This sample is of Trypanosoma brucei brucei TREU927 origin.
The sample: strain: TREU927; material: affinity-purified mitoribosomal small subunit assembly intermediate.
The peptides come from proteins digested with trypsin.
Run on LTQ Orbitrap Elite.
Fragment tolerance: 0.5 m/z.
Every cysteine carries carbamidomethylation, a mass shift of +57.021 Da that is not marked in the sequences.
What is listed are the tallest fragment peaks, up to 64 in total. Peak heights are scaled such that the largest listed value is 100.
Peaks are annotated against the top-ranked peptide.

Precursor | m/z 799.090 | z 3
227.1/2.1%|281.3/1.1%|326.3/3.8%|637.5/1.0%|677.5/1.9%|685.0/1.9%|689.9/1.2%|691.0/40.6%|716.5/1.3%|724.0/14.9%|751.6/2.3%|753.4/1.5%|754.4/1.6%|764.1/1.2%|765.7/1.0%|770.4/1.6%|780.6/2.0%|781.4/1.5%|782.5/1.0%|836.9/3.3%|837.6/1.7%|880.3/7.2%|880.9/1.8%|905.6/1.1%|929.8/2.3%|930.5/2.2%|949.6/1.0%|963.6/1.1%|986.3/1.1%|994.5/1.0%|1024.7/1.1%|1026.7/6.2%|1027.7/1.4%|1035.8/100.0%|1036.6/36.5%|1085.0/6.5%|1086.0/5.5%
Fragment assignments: 836.9 is y15^2; 880.3 is y16^2 +S; 929.8 is y17^2 +V; 1035.8 is y19^2 +PD; 1085.0 is y20^2 +V; 227.1 is b2 +LL; 326.3 is b3 +V; 1026.7 is y19-18^2; 724.0 is y20^3 or b7
Rank 1: LLVPDVSPLSPTAESLLSMFEK + a sodium ion in place of a proton (+21.982 Da) (site open) - weak, 40%
Observed mass: 2394.248 Da